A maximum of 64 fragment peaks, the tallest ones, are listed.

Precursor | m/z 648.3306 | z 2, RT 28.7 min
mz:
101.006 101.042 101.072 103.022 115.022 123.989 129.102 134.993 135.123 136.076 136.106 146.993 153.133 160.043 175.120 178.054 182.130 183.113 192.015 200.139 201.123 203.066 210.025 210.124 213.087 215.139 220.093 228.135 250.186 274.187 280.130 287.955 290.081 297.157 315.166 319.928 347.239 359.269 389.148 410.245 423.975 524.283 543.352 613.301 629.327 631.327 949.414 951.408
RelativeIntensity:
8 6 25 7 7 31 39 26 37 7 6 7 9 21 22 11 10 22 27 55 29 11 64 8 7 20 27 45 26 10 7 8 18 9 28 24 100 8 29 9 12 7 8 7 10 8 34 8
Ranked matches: {"K(+6.02)GPSEDDVDPPK(+6.02)": "possible, 45%"}
Observed mass: 1294.647 Da
Fragment ions: y3 347.239, y1-H2O 135.123, b9 949.414, y2 250.186, b2-NH3 175.120, y1 153.133, y1-NH3 136.106

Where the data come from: The sample was obtained from Mus musculus. Conditions of this sample: material: embryonic stem cells; silac mix: Tet1 FLAG IP (light) vs empty vector IP (heavy). The digestion used trypsin. Fragmentation was carried out by HCD, with LTQ Orbitrap Velos as the instrument.